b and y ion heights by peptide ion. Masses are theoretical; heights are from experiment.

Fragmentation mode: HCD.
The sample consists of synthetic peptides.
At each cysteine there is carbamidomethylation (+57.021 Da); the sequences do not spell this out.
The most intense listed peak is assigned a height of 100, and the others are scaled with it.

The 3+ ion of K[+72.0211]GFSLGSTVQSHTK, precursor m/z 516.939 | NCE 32
147.113 10 y1
248.160 33 y2
258.145 45 b2
300.659 7 y5(2+)
303.168 8 b5(2+)
331.679 9 b6(2+)
350.193 20 y6(2+)
385.219 17 y3
400.717 6 y7(2+)
405.213 50 b3
472.251 46 y4
472.743 15 y9(2+)
492.245 45 b4
529.285 9 y10(2+)
572.801 28 y11(2+)
600.310 100 y5
605.329 7 b5
662.351 23 b6
699.378 37 y6
749.383 23 b7
800.426 25 y7
850.430 11 b8
887.458 17 y8
944.480 28 y9
1057.564 4 y10

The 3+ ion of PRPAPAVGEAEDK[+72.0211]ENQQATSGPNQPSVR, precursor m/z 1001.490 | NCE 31
175.119 61 y1
254.161 31 b2
274.187 14 y2
361.219 8 y3
458.272 100 y4
689.409 15 b7
746.431 8 b8
760.373 11 b14(2+)
797.426 17 y7
817.394 11 b15(2+)
854.448 77 y8
881.424 53 b16(2+)
941.480 25 y9
964.459 24 y17(2+)
980.972 18 b18(2+)
1031.495 23 b19(2+)
1042.528 99 y10
1064.499 21 y19(2+)
1075.553 6 b11
1103.522 14 b21(2+)
1113.565 43 y11
1190.580 18 b12
1273.099 5 b24(2+)
1390.696 18 b13
1519.739 6 b14

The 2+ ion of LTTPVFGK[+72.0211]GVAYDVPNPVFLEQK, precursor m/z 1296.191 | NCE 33
147.113 22 y1
215.139 16 b2
517.298 38 y4
664.366 36 y5
860.488 48 y7
974.531 20 y8
1071.583 100 y9
1072.604 52 b10
1448.742 35 y12
1519.779 36 y13
1675.869 20 y15

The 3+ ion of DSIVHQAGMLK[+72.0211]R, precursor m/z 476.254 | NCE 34
175.119 43 y1
203.066 18 b2
244.663 8 y3(2+)
310.183 2 y4(2+)
316.150 3 b3
338.694 1 y5(2+)
375.235 38 y2
438.242 1 y7(2+)
488.319 58 y3
506.771 60 y8(2+)
552.278 4 b5
556.306 13 y9(2+)
612.848 5 y10(2+)
619.360 22 y4
656.364 1 y11(2+)
676.381 64 y5
680.336 6 b6
747.418 83 y6
751.373 9 b7
808.395 10 b8
875.477 100 y7
1012.536 16 y8
1111.604 2 y9

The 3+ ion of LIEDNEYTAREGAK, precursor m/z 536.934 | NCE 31
138.089 1 y3(2+)
147.113 31 y1
218.150 9 y2
227.175 47 b2
275.171 25 y3
366.704 5 y7(2+)
404.214 7 y4
471.245 7 b4
560.315 7 y5
569.778 24 y10(2+)
627.291 32 y11(2+)
631.352 23 y6
691.813 100 y12(2+)
732.400 26 y7
748.355 35 y13(2+)
895.463 20 y8
1024.506 3 y9
1138.549 10 y10
1253.576 2 y11